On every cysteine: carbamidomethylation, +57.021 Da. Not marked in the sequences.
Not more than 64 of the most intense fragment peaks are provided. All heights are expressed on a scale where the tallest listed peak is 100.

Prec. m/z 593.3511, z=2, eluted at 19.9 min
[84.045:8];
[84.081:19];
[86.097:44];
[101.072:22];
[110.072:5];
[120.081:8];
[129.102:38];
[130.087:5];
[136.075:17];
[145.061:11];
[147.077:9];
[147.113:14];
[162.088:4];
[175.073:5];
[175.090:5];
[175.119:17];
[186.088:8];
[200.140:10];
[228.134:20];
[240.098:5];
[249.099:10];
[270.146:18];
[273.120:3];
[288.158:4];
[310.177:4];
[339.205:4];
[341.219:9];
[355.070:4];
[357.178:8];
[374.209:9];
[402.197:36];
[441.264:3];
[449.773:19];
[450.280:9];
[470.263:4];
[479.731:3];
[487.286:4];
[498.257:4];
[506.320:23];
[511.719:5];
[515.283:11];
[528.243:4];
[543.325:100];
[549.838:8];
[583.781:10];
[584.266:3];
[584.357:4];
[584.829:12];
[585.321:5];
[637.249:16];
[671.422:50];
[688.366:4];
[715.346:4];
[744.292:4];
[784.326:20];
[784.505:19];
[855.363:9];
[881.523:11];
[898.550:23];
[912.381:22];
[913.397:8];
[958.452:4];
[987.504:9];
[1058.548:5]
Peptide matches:
- SSLNIKPVATR [firm]
Mods: none; Theoretical neutral mass: 1184.6877 Da; Mass error: -0.1 ppm; Matched intensity: 57%; Backbone bonds with an ion: 7 of 10; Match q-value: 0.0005; Source protein: Cytochrome b5-related protein (PSYICH_LOCUS10420, A0A9P0D0U0); Location: 11-21; Precursor neutral mass: 1184.688 Da
Peak assignments: Imm-K-NH3 at 84.08; Imm-L/I at 86.10; a(2) at 147.08; b(2) at 175.07; y(1) at 175.12; int LN-CO at 200.14; int LN at 228.13; b(3)-H2O at 270.15; b(3) at 288.16; int LNI at 341.22; b(4) at 402.20; y(8)-NH3^2+ at 441.26; y(8)^2+ at 449.77; a(5) at 487.29; b(5)-NH3 at 498.26; y(9)^2+ at 506.32; b(5) at 515.28; y(5) at 543.33; y(10)^2+ at 549.84; y(6) at 671.42; y(7) at 784.51; y(8)-NH3 at 881.52; y(8) at 898.55

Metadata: The sample was prepared from Psylliodes chrysocephalus. Sample conditions: material: whole body, adult females (pool of 4). The digesting enzyme was trypsin. The spectra come from Q Exactive, and fragmentation was by HCD.